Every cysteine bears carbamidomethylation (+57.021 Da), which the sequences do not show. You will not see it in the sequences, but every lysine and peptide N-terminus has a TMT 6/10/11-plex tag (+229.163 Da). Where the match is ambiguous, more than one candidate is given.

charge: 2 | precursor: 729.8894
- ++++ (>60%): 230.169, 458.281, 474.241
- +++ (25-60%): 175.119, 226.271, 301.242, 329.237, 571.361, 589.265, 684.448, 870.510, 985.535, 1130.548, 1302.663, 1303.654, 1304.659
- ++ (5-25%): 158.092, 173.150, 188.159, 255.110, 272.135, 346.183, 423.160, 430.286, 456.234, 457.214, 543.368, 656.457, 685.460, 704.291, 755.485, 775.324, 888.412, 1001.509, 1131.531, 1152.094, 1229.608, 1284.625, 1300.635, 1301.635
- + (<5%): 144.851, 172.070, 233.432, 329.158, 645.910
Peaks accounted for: 175.119 [y1], 346.183 [y3], 474.241 [y4], 589.265 [y5], 704.291 [y6], 775.324 [y7], 888.412 [y8], 1001.509 [y9], 1130.548 [y10], 329.237 [b1], 458.281 [b2], 571.361 [b3], 684.448 [b4], 755.485 [b5], 870.510 [b6], 985.535 [b7], 158.092 [y1-NH3], 272.135 [y2-NH3], 329.158 [y3-NH3], 456.234 [y4-H2O], 457.214 [y4-NH3], 301.242 [a1], 430.286 [a2], 543.368 [a3], 656.457 [a4], 172.070 [int. GN], 230.169 [cleaved tag]
Call: VEIIAN[Deamidated]DQGNR
Match probability: 70%
Competing matches: VEILAN[Deamidated]DQGNR (30%)
Observed mass: 1457.764 Da

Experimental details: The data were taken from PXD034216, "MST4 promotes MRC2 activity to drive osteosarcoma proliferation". The biological source of the sample is Homo sapiens. Experimental condition: strain: SaOS-2; material: osteosarcoma cells; tmt mix: MST4 overexpression and empty vector control, three replicates each. The protein sample was treated with trypsin for digestion. The measurements used Orbitrap Fusion as the mass spectrometer and HCD for fragmentation.